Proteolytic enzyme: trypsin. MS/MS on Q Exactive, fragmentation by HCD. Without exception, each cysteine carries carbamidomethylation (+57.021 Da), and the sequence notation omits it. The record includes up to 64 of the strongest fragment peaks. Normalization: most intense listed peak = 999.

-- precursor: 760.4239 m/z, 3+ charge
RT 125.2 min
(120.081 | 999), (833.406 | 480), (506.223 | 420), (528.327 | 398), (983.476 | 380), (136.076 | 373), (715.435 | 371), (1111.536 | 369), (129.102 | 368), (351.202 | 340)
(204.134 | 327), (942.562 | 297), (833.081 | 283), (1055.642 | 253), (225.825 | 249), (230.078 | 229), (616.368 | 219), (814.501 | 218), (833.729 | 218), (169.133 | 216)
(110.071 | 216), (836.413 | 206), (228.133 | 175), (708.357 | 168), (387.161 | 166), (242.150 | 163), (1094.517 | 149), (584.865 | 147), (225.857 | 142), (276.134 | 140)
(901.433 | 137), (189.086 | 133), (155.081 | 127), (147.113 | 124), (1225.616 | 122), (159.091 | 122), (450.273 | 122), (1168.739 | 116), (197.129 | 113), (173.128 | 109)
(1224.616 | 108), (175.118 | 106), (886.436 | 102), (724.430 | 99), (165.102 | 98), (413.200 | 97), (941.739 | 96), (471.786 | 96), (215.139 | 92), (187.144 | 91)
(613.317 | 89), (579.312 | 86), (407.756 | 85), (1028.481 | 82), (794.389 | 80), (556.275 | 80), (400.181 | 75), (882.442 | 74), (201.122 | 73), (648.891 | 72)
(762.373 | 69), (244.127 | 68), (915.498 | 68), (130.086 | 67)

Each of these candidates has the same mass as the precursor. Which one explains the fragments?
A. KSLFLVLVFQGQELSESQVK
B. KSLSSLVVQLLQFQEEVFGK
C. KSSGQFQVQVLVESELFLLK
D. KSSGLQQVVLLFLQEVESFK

B

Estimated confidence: 0.99
Fragment annotation: {"120.081": "Imm-F", "129.102": "y1-H2O", "130.086": "y1-NH3", "147.113": "y1", "173.128": "internal-SL-CO", "201.122": "internal-SL", "204.134": "y2", "228.133": "internal-VQ", "242.150": "internal-QL", "276.134": "internal-QF", "351.202": "y3", "407.756": "b8(2+)", "450.273": "y4", "471.786": "b9(2+)", "528.327": "b10(2+)", "556.275": "y9(2+)", "579.312": "y5", "584.865": "b11(2+)", "616.368": "b6", "648.891": "b12(2+)", "708.357": "y6", "715.435": "b7", "814.501": "b8", "836.413": "y7", "915.498": "b16(2+)", "942.562": "b9", "983.476": "y8", "1055.642": "b10", "1094.517": "y9-NH3", "1111.536": "y9", "1168.739": "b11", "1224.616": "y10", "1225.616": "y10 M+1"}